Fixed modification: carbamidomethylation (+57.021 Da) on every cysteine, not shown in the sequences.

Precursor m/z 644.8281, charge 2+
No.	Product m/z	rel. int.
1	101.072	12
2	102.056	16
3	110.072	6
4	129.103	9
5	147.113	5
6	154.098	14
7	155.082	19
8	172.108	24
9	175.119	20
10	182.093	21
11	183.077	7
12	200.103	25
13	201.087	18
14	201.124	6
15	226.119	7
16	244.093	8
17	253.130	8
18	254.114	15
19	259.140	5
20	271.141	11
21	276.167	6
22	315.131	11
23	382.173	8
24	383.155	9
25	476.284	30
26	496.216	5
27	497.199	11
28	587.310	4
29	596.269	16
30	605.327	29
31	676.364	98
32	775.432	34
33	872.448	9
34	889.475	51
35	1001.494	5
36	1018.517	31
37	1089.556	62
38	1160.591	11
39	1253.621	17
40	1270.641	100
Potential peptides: {"QAAENVAESLTR": "near certain"}
Calculated monoisotopic mass: 1287.6419 Da
Mass error: -0.2 ppm
Share of listed intensity explained: 77%
Backbone bonds with an ion: 10 of 11
Observed mass: 1287.642 Da
Assignments: 101.072 -> a_1, 102.056 -> immonium E, 172.108 -> a_2, 175.119 -> y_1, 182.093 -> b_2-H2O, 183.077 -> b_2-NH3, 200.103 -> b_2, 201.087 -> internal-AE, 201.124 -> internal-SL, 244.093 -> internal-EN, 253.130 -> b_3-H2O, 254.114 -> b_3-NH3, 259.140 -> y_2-NH3, 271.141 -> b_3, 276.167 -> y_2, 315.131 -> internal-AEN, 382.173 -> b_4-H2O, 383.155 -> b_4-NH3, 476.284 -> y_4, 496.216 -> b_5-H2O, 497.199 -> b_5-NH3, 596.269 -> b_6-NH3, 605.327 -> y_5, 676.364 -> y_6, 775.432 -> y_7, 872.448 -> y_8-NH3, 889.475 -> y_8, 1001.494 -> y_9-NH3, 1018.517 -> y_9, 1089.556 -> y_10, 1160.591 -> y_11

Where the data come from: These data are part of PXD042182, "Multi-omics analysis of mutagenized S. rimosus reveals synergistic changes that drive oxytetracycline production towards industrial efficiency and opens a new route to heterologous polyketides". Species: Streptomyces rimosus subsp. rimosus. The proteins underwent trypsin digestion. The data come from Q Exactive HF. Fragments with a clear isotope pattern were recalculated as singly charged ions.